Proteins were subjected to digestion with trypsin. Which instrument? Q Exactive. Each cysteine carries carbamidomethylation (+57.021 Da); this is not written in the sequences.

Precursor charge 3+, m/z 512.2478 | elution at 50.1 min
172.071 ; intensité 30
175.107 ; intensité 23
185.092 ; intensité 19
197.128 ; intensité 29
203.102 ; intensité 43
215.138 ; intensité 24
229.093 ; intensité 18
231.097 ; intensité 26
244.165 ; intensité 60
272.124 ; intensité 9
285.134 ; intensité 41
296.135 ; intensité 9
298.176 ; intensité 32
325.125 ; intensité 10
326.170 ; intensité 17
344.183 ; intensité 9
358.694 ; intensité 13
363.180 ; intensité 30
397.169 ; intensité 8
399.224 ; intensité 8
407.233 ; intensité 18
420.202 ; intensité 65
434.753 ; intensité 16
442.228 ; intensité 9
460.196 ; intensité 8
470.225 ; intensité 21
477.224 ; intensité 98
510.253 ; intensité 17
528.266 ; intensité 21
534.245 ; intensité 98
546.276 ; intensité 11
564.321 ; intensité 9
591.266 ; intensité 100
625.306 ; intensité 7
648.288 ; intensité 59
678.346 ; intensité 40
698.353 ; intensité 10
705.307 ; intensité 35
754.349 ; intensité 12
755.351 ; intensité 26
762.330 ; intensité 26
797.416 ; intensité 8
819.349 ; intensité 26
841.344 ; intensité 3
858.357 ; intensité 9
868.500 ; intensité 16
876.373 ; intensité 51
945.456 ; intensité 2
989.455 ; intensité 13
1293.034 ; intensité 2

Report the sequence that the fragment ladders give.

The precursor, m/z 512.2478 with charge state 3+, has neutral mass 1533.722 Da.

Here is the y series, read from the C-terminus and starting from water plus a proton (19.018):
y? 363.180: +344.162 = a gap (residues unknown)
y? 420.202: +57.022 = G
y? 477.224: +57.022 = G
y? 534.245: +57.021 = G
y? 591.266: +57.021 = G
y? 648.288: +57.022 = G
y? 705.307: +57.019 = G
y? 762.330: +57.023 = G
y? 819.349: +57.019 = G
y? 876.373: +57.024 = G
y? 989.455: +113.082 = L/I
Mass difference, last y ion to MH+: 545.27 = a gap (residues unknown)

b ladder from the N-terminus, baseline proton = 1.007:
b2 203.102: +202.095 = possibly A + M, or T + T (order not shown)
b? 546.276: +343.174 = a gap (residues unknown)

These steps get as far as {202.095}{343.174}LGGGGGGGGG{344.162}, leaving the gaps open. L = Leu or Ile.

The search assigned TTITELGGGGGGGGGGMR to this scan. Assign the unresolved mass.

TT accounts for the 202.095 gap (calc. 202.095).
ITE accounts for the 343.174 gap (calc. 343.174).
GMR accounts for the 344.162 gap (calc. 344.163).
Total: 1533.721 Da calculated, 1533.722 Da from the precursor.

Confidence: 99%
Explained peaks: y7 = 591.266, y5 = 477.224, y6 = 534.245, y4 = 420.202, y8 = 648.288, y12 = 876.373, b2 = 203.102, y9 = 705.307, b3-H2O = 298.176, internal-GGG = 172.071, y3 = 363.180, internal-TI-H2O = 197.128, y11 = 819.349, y10 = 762.330, internal-TE = 231.097, internal-TI = 215.138, a2 = 175.107, b5-H2O = 528.266, b2-H2O = 185.092, internal-GGGG = 229.093, internal-ITE-H2O = 326.170, y13 = 989.455, b5 = 546.276, y7(2+) = 296.135, internal-ITE = 344.183, b4-H2O = 399.224, y5-NH3 = 460.196